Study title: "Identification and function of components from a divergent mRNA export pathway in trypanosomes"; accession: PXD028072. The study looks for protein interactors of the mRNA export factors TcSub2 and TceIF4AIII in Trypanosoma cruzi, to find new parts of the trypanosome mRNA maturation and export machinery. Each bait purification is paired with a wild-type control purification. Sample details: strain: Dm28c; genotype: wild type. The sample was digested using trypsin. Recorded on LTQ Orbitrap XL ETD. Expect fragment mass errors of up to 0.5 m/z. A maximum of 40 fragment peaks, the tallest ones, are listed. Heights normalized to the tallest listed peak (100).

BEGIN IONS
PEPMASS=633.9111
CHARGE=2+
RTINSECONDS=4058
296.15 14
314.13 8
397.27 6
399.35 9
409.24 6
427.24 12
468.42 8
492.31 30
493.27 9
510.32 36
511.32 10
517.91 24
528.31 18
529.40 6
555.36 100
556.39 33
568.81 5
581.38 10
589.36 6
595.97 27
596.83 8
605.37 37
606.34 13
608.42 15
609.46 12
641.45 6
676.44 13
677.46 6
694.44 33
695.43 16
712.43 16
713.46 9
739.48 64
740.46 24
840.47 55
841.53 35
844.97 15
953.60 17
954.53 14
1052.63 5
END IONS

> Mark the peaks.
555.36 [y5], 739.48 [y7], 840.47 [y8], 953.60 [y9], 1052.63 [y10], 314.13 [b3], 427.24 [b4], 528.31 [b5], 641.45 [b6], 712.43 [b7], 468.42 [y9-H2O²⁺], 517.91 [y10-H2O²⁺], 296.15 [b3-H2O], 409.24 [b4-H2O], 510.32 [b5-H2O], 694.44 [b7-H2O], 399.35 [a4], 511.32 [b5-H2O isotope], 529.40 [b5 isotope], 556.39 [y5 isotope], 695.43 [b7-H2O isotope], 713.46 [b7 isotope], 740.46 [y7 isotope], 841.53 [y8 isotope]

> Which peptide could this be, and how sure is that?
LTVLTIAPLLGR (0.99)

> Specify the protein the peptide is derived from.
ribose-phosphate diphosphokinase (TCDM_01624, V5DQE3), residues 329 to 340.